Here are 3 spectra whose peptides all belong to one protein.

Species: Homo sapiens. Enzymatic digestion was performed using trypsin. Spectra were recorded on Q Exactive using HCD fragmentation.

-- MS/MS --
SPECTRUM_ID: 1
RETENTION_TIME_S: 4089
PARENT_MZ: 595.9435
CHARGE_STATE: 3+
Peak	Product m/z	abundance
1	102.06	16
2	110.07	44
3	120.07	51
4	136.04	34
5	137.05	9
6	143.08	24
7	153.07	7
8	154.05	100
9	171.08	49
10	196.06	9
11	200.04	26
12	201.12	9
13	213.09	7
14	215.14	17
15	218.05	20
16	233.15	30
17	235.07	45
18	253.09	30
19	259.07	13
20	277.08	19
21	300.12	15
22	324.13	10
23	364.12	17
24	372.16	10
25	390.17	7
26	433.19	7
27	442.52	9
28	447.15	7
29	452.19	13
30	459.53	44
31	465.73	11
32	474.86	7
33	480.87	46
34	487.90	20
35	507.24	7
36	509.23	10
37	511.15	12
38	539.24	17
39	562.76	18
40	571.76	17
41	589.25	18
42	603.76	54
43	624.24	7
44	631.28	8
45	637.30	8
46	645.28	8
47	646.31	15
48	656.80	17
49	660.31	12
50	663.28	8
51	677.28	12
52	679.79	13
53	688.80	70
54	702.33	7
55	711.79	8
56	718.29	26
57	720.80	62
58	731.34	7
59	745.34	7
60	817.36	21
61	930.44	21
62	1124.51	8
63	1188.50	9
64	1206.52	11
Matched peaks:
m/z 120.07: y1
m/z 233.15: y2
m/z 235.07: b2
m/z 364.12: b3
m/z 511.15: b4
m/z 624.24: b5
m/z 1188.50: b10
m/z 663.28: b11^2+
m/z 720.80: b12^2+
m/z 102.06: y1-18
m/z 215.14: y2-18
m/z 171.08: b2-64
m/z 300.12: b3-64
m/z 447.15: b4-64
m/z 1124.51: b10-64
m/z 711.79: b12-18^2+
m/z 324.13: AHD internal
m/z 372.16: EM[+15.9949]L-18 internal
m/z 390.17: EM[+15.9949]L internal
m/z 452.19: QAHD internal
m/z 110.07: imm H
Plausible peptides:
  SM[+15.9949]EM[+15.9949]LVEHQAHDILT [secure, 99%]

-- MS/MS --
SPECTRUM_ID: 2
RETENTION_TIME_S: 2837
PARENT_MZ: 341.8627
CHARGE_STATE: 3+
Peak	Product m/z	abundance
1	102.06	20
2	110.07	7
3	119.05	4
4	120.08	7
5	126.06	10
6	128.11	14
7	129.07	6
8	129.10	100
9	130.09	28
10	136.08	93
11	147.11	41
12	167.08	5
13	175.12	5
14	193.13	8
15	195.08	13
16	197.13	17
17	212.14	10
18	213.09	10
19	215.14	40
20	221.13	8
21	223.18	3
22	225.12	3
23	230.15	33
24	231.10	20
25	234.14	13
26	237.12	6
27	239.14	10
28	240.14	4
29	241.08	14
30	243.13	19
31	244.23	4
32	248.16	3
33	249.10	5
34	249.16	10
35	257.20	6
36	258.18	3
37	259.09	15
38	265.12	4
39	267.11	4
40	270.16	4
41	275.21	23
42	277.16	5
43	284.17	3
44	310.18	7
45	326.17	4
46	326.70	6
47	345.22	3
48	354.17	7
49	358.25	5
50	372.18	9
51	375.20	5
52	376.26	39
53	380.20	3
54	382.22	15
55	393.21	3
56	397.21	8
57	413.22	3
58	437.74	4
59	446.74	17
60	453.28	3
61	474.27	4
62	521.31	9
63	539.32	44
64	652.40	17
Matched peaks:
m/z 147.11: y1
m/z 275.21: y2
m/z 376.26: y3
m/z 539.32: y4
m/z 270.16: y4^2+
m/z 652.40: y5
m/z 326.70: y5^2+
m/z 243.13: b2
m/z 372.18: b3
m/z 129.10: y1-18
m/z 130.09: y1-17
m/z 257.20: y2-18
m/z 258.18: y2-17
m/z 358.25: y3-18
m/z 521.31: y4-18
m/z 382.22: y6-18^2+
m/z 446.74: y7-18^2+
m/z 225.12: b2-18
m/z 354.17: b3-18
m/z 215.14: a2
m/z 212.14: TK-18 internal
m/z 230.15: TK internal
m/z 231.10: EE-28 internal
m/z 237.12: YT-28 internal
m/z 241.08: EE-18 internal
m/z 249.16: LY-28 internal
m/z 259.09: EE internal
m/z 265.12: YT internal
m/z 277.16: LY internal
m/z 375.20: YTK-18 internal
m/z 393.21: YTK internal
m/z 102.06: imm E
m/z 136.08: imm Y
Plausible peptides:
  LEELYTKK [secure, 99%]

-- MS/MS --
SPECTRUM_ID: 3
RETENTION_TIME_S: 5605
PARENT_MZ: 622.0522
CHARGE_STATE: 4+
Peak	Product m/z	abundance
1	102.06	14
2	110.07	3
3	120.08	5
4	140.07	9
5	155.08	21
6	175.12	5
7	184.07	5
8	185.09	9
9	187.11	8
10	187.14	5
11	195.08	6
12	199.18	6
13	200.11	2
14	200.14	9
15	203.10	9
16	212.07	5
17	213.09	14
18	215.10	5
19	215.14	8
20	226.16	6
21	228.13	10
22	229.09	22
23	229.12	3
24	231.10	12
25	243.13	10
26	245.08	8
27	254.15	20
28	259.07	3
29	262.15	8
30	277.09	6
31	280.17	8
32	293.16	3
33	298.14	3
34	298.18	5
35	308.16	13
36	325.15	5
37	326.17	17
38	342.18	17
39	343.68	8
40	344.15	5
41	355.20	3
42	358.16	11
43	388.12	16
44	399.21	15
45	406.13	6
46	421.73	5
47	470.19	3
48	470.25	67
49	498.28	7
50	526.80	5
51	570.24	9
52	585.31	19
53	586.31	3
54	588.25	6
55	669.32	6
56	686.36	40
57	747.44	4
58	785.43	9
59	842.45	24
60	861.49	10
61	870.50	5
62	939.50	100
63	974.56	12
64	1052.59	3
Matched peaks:
m/z 175.12: y1
m/z 262.15: y2
m/z 399.21: y3
m/z 200.11: y3^2+
m/z 498.28: y4
m/z 585.31: y5
m/z 293.16: y5^2+
m/z 686.36: y6
m/z 343.68: y6^2+
m/z 785.43: y7
m/z 842.45: y8
m/z 421.73: y8^2+
m/z 939.50: y9
m/z 470.25: y9^2+
m/z 1052.59: y10
m/z 526.80: y10^2+
m/z 231.10: b2
m/z 588.25: b5
m/z 213.09: b2-18
m/z 326.17: b3-18
m/z 570.24: b5-18
m/z 669.32: b6-18
m/z 102.06: a1
m/z 203.10: a2
m/z 155.08: PG internal
m/z 187.11: SV internal
m/z 187.14: TI-28 internal
m/z 200.14: LN-28 internal
m/z 215.10: DV internal
m/z 215.14: TI internal
m/z 228.13: LN internal
m/z 229.09: NN internal
m/z 229.12: VE internal
m/z 243.13: IE internal
m/z 245.08: ED internal
m/z 254.15: PGV internal
m/z 259.07: EM[+15.9949]-18 internal
m/z 277.09: EM[+15.9949] internal
m/z 342.18: LNN internal
m/z 344.15: EDV internal
m/z 355.20: PGVT internal
m/z 358.16: IED internal
m/z 388.12: EEM[+15.9949]-18 internal
m/z 406.13: EEM[+15.9949] internal
m/z 110.07: imm H
Plausible peptides:
  ETIEDVEEM[+15.9949]LNNLPGVTSVHSR [secure, 99%]

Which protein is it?
26S proteasome non-ATPase regulatory subunit 13 (PSMD13, Q9UNM6).

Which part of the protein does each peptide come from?
LEELYTKK (25-32), ETIEDVEEMLNNLPGVTSVHSR (133-154), SMEMLVEHQAHDILT (362-376).

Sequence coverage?
12% of the protein: 45 of 376 residues.